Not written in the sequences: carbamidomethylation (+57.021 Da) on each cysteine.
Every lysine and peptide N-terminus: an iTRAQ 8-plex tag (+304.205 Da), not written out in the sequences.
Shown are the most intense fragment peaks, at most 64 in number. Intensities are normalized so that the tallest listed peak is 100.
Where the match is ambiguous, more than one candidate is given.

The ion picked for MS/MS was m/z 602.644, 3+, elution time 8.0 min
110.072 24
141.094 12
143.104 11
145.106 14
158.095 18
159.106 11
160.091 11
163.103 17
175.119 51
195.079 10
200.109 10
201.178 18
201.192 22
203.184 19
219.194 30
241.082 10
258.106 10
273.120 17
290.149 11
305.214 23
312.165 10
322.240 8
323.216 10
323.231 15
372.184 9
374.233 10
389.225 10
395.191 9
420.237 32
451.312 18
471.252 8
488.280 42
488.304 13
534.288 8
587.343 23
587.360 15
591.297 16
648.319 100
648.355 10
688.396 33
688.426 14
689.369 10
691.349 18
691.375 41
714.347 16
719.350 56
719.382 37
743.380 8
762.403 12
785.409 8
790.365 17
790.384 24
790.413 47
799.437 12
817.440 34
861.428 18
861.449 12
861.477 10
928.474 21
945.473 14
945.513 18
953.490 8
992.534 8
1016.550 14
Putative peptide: DGGGGAAAQETVVVDR
Estimated probability: 99%
Chemical formula: C67[13C]7H124N23[15N]O28
Calculated monoisotopic mass: 1804.9222 Da
Share of listed intensity explained: 52%
Bond coverage: 13 of 15
Neutral mass: 1804.910 Da
Residues whose order the peaks leave open: none
Peaks accounted for: 175.119 is y1 +R; 290.149 is y2 +D; 488.280 is y4 +VV; 587.343 is y5 +V; 688.396 is y6 +T; 817.440 is y7 +E; 945.513 is y8 +Q; 1016.550 is y9 +A; 420.237 is b1 +D; 534.288 is b3 +GG; 591.297 is b4 +G; 648.319 is b5 +G; 719.350 is b6 +A; 790.413 is b7 +A; 861.428 is b8 +A; 158.095 is y1-NH3; 273.120 is y2-NH3; 372.184 is y3-NH3; 471.252 is y4-NH3; 799.437 is y7-H2O; 928.474 is y8-NH3; 762.403 is a7; 258.106 is int QE; 305.214 is intact tag

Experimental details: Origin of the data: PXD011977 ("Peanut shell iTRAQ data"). The sample was taken from Arachis hypogaea. Protein cleavage by trypsin. Analysis was carried out on TripleTOF 5600.